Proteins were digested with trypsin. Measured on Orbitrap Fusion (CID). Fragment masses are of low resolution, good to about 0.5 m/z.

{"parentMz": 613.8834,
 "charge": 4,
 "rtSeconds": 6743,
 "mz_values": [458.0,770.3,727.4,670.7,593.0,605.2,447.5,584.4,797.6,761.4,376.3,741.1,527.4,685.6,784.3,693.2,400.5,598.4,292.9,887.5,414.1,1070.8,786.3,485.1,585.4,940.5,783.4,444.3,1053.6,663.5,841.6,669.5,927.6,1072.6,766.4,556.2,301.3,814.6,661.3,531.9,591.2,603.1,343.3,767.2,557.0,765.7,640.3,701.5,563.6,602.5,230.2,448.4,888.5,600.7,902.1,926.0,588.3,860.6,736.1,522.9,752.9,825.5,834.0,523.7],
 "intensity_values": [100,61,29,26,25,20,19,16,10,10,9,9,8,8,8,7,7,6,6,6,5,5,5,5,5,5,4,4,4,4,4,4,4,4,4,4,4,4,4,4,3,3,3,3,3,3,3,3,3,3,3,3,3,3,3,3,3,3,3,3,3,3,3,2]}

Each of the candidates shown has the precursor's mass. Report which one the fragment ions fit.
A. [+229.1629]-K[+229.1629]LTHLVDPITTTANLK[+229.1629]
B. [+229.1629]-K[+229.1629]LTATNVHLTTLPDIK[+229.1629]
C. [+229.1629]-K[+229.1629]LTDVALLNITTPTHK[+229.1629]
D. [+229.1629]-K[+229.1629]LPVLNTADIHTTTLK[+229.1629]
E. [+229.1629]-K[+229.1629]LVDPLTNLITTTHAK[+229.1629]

Answer: E
b and y ions matched: 6 for A, 8 for B, 6 for C, 7 for D and 19 for E.

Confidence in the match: confident, 99%
Peak annotations:
| m/z | ion |
|---|---|
| 376.3 | y1 |
| 447.5 | y2 |
| 584.4 | y3 |
| 786.3 | y5 |
| 887.5 | y6 |
| 770.3 | y12^2+ |
| 458.0 | b4^2+ |
| 670.7 | b8^2+ |
| 727.4 | b9^2+ |
| 834.0 | b11^2+ |
| 761.4 | y12-H2O^2+ or y12-NH3^2+ |
| 448.4 | y2 13C |
| 585.4 | y3 13C |
| 888.5 | y6 13C |